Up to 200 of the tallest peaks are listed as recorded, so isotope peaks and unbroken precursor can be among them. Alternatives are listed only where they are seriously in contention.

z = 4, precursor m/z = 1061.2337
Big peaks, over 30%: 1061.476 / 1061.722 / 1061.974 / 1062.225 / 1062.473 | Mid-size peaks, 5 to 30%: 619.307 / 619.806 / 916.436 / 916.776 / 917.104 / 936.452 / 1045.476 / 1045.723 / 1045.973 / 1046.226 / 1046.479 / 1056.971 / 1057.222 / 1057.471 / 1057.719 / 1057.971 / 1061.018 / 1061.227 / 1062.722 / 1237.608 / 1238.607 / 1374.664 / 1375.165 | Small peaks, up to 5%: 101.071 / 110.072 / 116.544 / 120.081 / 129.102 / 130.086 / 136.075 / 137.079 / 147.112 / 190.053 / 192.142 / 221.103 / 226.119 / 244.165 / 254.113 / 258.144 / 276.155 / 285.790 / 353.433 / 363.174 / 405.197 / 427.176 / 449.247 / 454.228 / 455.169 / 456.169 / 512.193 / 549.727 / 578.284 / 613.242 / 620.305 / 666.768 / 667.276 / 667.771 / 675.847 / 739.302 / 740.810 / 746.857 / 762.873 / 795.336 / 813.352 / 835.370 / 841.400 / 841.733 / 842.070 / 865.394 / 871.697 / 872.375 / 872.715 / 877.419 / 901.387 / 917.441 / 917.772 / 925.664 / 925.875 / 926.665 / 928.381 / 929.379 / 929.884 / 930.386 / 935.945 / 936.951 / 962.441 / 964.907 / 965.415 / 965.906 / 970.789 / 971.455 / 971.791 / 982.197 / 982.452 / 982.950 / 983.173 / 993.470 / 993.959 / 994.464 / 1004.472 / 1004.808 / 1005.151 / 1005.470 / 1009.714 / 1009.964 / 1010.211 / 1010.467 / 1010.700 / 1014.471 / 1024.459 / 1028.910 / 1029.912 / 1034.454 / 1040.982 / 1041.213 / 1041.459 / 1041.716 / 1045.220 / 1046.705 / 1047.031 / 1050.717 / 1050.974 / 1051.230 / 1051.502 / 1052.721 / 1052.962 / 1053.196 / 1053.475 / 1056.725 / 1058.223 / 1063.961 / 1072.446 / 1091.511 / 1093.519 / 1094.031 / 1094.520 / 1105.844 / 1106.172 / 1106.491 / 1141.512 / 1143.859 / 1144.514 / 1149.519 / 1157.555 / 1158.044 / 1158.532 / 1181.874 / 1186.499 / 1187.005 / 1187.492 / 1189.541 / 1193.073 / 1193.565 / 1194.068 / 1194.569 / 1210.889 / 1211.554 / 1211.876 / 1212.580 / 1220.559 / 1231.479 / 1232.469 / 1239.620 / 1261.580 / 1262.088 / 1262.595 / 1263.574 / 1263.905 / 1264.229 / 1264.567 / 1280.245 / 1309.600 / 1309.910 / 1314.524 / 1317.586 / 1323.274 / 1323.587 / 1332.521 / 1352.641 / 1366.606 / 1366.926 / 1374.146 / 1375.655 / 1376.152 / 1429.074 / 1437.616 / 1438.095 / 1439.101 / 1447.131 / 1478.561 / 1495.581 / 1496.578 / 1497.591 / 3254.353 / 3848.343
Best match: (+42.01)-M(+15.99)QHGTSLDSTDTYPQHAQSLDGTTSSSIPLYRSSEEEK 0.90
Molecular formula: C176H273N49O71S
Calculated mass: 4240.8979 Da
Source protein: Sorbin and SH3 domain-containing protein 2 (SORBS2, O94875)
Organism: Homo sapiens
Assigned peaks: Q immonium (101.071), H immonium (110.072), y1-H2O (129.102), y1-NH3 (130.086), Y immonium (136.075), Y immonium iso1 (137.079), y1 (147.112), b1 (190.053), b2-CH4SO (254.113), y2-H2O (258.144), y2 (276.155), int PQH (363.174), y3 (405.197), a3 (427.176), b3 (455.169), b3 iso1 (456.169), b4 (512.193), b10-H2O^2+ (549.727), b5 (613.242), y10^2+ (619.307), y10^2+ iso1 (619.806), y10^2+ iso2 (620.305), b12^2+ (666.768), b12^2+ iso1 (667.276), y11^2+ (675.847), b13-H2O^2+ (739.302), y13^2+ (762.873), b7-H2O (795.336), b7 (813.352), y23^3+ (841.400), y23^3+ iso1 (841.733), y23^3+ iso2 (842.070), y25^3+ (916.436), y25^3+ iso1 (916.776), y25^3+ iso2 (917.104), y25^3+ iso3 (917.441), b8 (928.381), b8 iso1 (929.379), b8 iso2 (930.386), y17^2+ (935.945), y17^2+ iso1 (936.452), y17^2+ iso2 (936.951), b17^2+ (964.907), b17^2+ iso1 (965.415), y26^3+ (970.789), y18^2+ (993.470), y27^3+ (1004.472), y27^3+ iso1 (1004.808), y27^3+ iso2 (1005.151), y19-H2O^2+ (1040.982), precursor-CH4SO^4+ (1045.220), precursor-CH4SO^4+ iso1 (1045.476), precursor-CH4SO^4+ iso2 (1045.723), precursor-CH4SO^4+ iso3 (1045.973), precursor-H2O^4+ (1056.725), precursor-NH3^4+ (1056.971), precursor-NH3^4+ iso1 (1057.222), precursor-NH3^4+ iso2 (1057.471), precursor-NH3^4+ iso3 (1057.719), precursor^4+ (1061.227), precursor^4+ iso1 (1061.476), precursor^4+ iso2 (1061.722), precursor^4+ iso3 (1061.974), b19^2+ (1072.446), y20^2+ (1093.519), y31^3+ (1143.859), y21^2+ (1157.555), b21^2+ (1186.499), y22^2+ (1193.073), y22^2+ iso1 (1193.565), y22^2+ iso2 (1194.068), y22^2+ iso3 (1194.569), y10-NH3 (1220.559), b11 (1231.479), y10 (1237.608), y10 iso1 (1238.607), y10 iso2 (1239.620), y23^2+ (1261.580), y23^2+ iso1 (1262.088), y23^2+ iso2 (1262.595), b12-H2O (1314.524), b12 (1332.521), y25^2+ (1374.146), b27-H2O^2+ (1437.616), b27-NH3^2+ (1438.095), b13-NH3 (1478.561), b13 (1495.581), b13 iso1 (1496.578), b13 iso2 (1497.591)

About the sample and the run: Species: Homo sapiens. The sample: method: Q Exactive, LC-MS/MS. Peptide fragmentation: HCD.